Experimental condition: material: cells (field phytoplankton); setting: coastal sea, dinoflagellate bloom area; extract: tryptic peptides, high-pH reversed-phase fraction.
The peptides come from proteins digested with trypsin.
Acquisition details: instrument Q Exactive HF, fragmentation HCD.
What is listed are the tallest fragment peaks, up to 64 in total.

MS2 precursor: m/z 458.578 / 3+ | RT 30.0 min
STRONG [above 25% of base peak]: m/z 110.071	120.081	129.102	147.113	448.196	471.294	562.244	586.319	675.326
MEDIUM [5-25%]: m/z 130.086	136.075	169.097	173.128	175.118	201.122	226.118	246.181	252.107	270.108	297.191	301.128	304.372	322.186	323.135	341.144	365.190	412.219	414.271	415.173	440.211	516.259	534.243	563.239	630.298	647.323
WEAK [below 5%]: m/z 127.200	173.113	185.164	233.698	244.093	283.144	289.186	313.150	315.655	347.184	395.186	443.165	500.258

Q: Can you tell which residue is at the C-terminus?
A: The residue is lysine (K).

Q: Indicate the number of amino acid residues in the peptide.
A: It has 12 residues.

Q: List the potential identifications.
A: FYHNIIDGPAVK
Chance of being right: 99%
Could also be: none close

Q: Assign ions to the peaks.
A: y1 = 147.113, y2 = 246.181, y4 = 414.271, y5 = 471.294, y6 = 586.319, b3 = 448.196, b4 = 562.244, b5 = 675.326, y1-H2O = 129.102, y1-NH3 = 130.086, a2 = 283.144, a4 = 534.243, PA internal = 169.097, GPA internal = 226.118, HN internal = 252.107, DGP internal = 270.108, YH internal = 301.128, DGPA internal = 341.144, YHN internal = 415.173, imm. H = 110.071, imm. F = 120.081, imm. Y = 136.075

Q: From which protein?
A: Cytochrome b5 heme-binding domain-containing protein (PCOR1329_LOCUS45108, A0ABN9U4E8, Prorocentrum cordatum), residues 397 to 408 (other genes whose proteins hold it: 1).

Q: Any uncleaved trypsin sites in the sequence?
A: Missed sites: 0.

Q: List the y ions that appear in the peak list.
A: y1, y2, y4, y5 and y6.